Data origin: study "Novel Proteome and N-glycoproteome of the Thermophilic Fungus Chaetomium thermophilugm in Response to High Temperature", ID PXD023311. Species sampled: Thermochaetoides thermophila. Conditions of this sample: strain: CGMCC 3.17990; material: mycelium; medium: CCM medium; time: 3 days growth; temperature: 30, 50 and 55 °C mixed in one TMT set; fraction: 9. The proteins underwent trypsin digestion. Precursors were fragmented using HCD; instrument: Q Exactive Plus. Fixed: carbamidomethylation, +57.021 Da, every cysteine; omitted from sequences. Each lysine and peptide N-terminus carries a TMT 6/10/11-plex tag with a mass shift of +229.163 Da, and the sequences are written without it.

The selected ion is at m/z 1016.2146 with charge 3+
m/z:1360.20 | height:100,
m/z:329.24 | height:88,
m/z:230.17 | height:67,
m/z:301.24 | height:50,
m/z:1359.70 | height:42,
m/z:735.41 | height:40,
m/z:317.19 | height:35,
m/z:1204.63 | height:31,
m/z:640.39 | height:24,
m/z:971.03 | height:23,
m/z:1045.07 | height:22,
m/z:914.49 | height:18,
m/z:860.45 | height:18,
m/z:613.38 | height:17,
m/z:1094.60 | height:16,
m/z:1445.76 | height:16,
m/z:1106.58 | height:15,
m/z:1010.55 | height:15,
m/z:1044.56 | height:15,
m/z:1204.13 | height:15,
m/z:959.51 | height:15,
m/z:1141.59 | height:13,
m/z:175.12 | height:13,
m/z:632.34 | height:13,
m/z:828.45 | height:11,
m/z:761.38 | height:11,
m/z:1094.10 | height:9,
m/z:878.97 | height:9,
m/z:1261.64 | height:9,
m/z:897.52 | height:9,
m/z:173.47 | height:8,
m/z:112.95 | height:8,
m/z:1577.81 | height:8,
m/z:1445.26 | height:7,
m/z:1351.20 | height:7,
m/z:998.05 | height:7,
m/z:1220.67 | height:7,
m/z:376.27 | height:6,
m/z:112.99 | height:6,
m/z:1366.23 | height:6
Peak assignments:
- 175.12: y1
- 317.19: y3
- 632.34: y6
- 761.38: y7
- 860.45: y8
- 959.51: y9
- 1106.58: y10
- 1577.81: y15
- 1204.13: y20++
- 1261.64: y21++
- 1359.70: y23++
- 329.24: b1
- 640.39: b4
- 613.38: b7++
- 735.41: b9++
- 828.45: b11++
- 878.97: b12++
- 914.49: b13++
- 971.03: b14++
- 1044.56: b15++
- 1094.10: b16++
- 301.24: a1
- 1010.55: precursor-NH3+++
- 897.52: internal PVDLKD
- 230.17: intact tag
- 1045.07: b15++ 13C
- 1094.60: b16++ 13C
- 1204.63: y20++ 13C
- 1360.20: y23++ 13C
Peptide call: VPVDLKDEDGETALFVVETVDAAR (prob. 99%)
Chemical formula: C129[13C]8H222N30[15N]2O45
Monoisotopic mass: 3045.6276 Da
Precursor mass error: -1.8 ppm
Share of listed intensity explained: 89%
Backbone bonds with an ion: 15 of 23
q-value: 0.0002
Protein's organism: Chaetomium thermophilum
Residues the ladder does not order: P2-V3, L5-D7, E8-D9, G10-E11, T19-D21